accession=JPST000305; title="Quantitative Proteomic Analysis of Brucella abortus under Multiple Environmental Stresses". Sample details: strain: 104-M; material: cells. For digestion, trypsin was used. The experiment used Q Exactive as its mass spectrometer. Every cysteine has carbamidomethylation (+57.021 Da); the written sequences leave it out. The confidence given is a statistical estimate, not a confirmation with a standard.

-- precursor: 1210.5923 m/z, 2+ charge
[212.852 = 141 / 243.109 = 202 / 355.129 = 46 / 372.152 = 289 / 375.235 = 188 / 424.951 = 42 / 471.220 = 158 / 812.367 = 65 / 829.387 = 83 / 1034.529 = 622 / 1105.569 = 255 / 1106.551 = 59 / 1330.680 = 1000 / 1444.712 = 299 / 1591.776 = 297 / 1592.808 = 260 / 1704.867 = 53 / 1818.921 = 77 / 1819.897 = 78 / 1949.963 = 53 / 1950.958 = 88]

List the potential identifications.
1) NQEVMNLFNPQAPAQTFDSIR (confidence 99%)

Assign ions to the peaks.
243.109 b2+, 355.129 b3-NH3+, 372.152 b3+, 375.235 y3+, 471.220 b4+, 812.367 b7-NH3+, 829.387 b7+, 1034.529 y9+, 1105.569 y10+, 1330.680 y12+, 1444.712 y13+, 1591.776 y14+, 1704.867 y15+, 1818.921 y16+, 1949.963 y17+, 1950.958 y17+ isotope